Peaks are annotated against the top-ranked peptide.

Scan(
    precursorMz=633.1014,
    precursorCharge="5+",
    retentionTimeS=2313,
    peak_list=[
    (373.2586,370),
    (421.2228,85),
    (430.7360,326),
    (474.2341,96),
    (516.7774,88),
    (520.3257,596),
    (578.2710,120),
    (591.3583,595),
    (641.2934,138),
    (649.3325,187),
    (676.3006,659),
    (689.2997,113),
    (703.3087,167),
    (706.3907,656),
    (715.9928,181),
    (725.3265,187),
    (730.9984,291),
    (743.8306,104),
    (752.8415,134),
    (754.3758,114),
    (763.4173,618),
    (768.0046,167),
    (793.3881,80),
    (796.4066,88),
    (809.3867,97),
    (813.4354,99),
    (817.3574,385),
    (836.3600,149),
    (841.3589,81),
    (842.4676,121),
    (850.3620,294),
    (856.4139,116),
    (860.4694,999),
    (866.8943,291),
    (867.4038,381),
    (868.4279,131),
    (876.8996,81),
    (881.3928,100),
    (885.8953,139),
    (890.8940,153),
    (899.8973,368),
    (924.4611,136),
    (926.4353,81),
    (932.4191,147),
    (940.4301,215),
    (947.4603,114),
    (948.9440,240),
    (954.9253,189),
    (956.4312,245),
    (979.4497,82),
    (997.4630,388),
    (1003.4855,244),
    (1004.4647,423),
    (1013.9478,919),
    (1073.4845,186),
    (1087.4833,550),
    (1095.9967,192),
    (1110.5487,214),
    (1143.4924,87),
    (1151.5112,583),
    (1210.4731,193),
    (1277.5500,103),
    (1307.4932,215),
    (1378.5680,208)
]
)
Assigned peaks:
373.2586	y3
520.3257	y4
591.3583	y5
706.3907	y6
763.4173	y7
860.4694	y8
430.7360	y8++
1378.5680	b12
850.3620	b15++
899.8973	b16++
956.4312	b17++
1013.9478	b18++
676.3006	b18+++
1087.4833	b19++
725.3265	b19+++
1151.5112	b20++
768.0046	b20+++
881.3928	b24+++
842.4676	y8-H2O
841.3589	b15-H2O++
890.8940	b16-H2O++
1277.5500	b23-NH3++
421.2228	int. PSHV
649.3325	int. PSHVLD
Top candidate: YM[Oxidation]VFACSDSRVCPSHVLDFQPGDAFVVR [80%]
Observed mass: 3160.471 Da

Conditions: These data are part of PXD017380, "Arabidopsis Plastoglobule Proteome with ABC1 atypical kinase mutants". Sample organism: Arabidopsis thaliana. Protein digestion was performed with trypsin. Instrument used: Q Exactive.